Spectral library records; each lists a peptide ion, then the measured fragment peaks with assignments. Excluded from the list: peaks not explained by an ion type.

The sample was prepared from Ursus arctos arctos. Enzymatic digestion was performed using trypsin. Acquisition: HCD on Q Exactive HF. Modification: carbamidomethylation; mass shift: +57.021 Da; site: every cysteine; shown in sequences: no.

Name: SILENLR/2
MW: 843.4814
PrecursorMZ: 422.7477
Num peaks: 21
60.045 3 a1
86.097 32 L/I immonium
87.056 5 N immonium
158.092 1 y1-NH3
173.128 100 a2
175.119 8 y1
200.139 1 int NL-CO
201.123 15 b2
215.139 3 int LE-CO
228.134 1 int NL
243.134 3 int LE
271.177 2 y2-NH3
288.203 2 y2
322.690 1 y5++
357.177 3 int LEN
385.220 3 y3-NH3
402.246 11 y3
513.279 2 y4-H2O
531.289 17 y4
627.347 2 y5-NH3
644.373 42 y5
Certainty: 0.99